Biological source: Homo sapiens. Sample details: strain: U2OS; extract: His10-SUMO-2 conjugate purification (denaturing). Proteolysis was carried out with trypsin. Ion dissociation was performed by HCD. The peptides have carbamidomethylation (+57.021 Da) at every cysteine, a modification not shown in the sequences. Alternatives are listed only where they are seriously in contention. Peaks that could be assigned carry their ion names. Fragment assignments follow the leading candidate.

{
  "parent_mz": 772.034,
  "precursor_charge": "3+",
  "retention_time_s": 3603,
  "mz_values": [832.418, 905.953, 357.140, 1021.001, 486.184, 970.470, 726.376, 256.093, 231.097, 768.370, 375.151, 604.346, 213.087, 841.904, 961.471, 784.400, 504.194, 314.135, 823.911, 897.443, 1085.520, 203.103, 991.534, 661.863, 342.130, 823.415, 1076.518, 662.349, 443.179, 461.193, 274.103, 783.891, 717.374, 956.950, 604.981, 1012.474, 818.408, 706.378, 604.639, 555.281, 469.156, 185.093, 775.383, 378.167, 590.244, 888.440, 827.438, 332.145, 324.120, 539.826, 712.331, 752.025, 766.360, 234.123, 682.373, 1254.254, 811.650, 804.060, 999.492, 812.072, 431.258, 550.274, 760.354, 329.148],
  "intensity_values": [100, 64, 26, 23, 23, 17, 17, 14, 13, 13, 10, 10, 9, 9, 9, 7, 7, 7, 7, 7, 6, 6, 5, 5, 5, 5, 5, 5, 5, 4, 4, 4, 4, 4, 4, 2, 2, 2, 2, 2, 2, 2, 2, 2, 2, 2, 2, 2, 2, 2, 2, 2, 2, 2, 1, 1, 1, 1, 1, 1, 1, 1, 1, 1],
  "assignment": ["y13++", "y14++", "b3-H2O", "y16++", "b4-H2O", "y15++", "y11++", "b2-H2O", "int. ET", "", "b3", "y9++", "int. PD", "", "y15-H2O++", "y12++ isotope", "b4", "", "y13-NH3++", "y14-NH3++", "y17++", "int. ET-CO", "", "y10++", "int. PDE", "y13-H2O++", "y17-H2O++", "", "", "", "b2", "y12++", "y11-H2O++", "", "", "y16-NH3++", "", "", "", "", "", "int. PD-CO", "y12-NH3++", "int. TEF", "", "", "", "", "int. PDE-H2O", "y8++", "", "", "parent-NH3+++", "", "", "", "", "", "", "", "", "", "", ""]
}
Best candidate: [Carbamyl]-TETEFPDEDEETRLYRLK
Confidence: very high, 99%
Modifications: carbamylation on the N-terminus
Calculated monoisotopic mass: 2313.0761 Da
Share of listed intensity explained: 82%
Protein's organism: Homo sapiens
Neutral mass: 2313.080 Da